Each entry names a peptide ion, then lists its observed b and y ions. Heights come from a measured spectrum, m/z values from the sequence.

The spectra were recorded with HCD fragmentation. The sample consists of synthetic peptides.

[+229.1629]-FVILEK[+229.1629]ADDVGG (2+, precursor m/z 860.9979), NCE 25
mz[377.24] = 14 b1 | mz[476.31] = 14 b2 | mz[589.39] = 8 b3 | mz[594.89] = 6 b6++ | mz[630.41] = 8 b7++ | mz[687.92] = 57 b8++ | mz[702.48] = 5 b4 | mz[745.44] = 100 b9++ | mz[794.97] = 54 b10++ | mz[823.48] = 25 b11++
mz[831.52] = 5 b5 | mz[890.48] = 7 y7 | mz[1132.60] = 8 y9 | mz[1245.69] = 9 y10 | mz[1344.76] = 6 y11

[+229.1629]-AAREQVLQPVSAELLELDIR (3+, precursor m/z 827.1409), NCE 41
mz[175.12] = 37 y1 | mz[288.20] = 100 y2 | mz[301.21] = 5 b1 | mz[329.20] = 8 b4++ | mz[372.24] = 6 b2 | mz[393.23] = 18 b5++ | mz[403.23] = 4 y3 | mz[442.76] = 18 b6++ | mz[499.30] = 23 b7++ | mz[516.31] = 11 y4
mz[563.33] = 53 b8++ | mz[611.86] = 17 b9++ | mz[645.36] = 6 y5 | mz[657.39] = 5 b4 | mz[661.39] = 14 b10++ | mz[704.91] = 11 b11++ | mz[740.43] = 12 b12++ | mz[758.44] = 12 y6 | mz[785.45] = 7 b5 | mz[804.95] = 19 b13++
mz[871.52] = 12 y7 | mz[884.52] = 8 b6 | mz[997.60] = 11 b7 | mz[1000.57] = 5 y8 | mz[1071.60] = 9 y9 | mz[1125.66] = 12 b8 | mz[1158.64] = 15 y10 | mz[1354.76] = 11 y12

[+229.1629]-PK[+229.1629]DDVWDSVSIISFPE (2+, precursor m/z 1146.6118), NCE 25
mz[245.11] = 70 y2 | mz[392.18] = 19 y3 | mz[592.30] = 12 y5 | mz[701.37] = 4 b8++ | mz[750.91] = 24 b9++ | mz[794.42] = 46 b10++ | mz[799.51] = 7 b3 | mz[850.97] = 75 b11++ | mz[907.51] = 100 b12++ | mz[914.53] = 9 b4
mz[951.02] = 66 b13++ | mz[1024.56] = 37 b14++

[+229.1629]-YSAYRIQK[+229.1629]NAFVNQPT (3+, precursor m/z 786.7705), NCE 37
mz[120.07] = 8 y1 | mz[217.12] = 100 y2 | mz[345.18] = 1 y3 | mz[393.23] = 9 b1 | mz[435.74] = 4 b5++ | mz[480.27] = 6 b2 | mz[551.30] = 8 b3 | mz[556.31] = 2 b7++ | mz[734.94] = 7 b8++ | mz[791.96] = 14 b9++
mz[827.48] = 24 b10++ | mz[870.47] = 2 b5 | mz[901.01] = 38 b11++ | mz[940.02] = 2 y14++ | mz[950.55] = 15 b12++ | mz[983.55] = 2 b6 | mz[1007.57] = 48 b13++ | mz[1071.60] = 13 b14++ | mz[1111.61] = 2 b7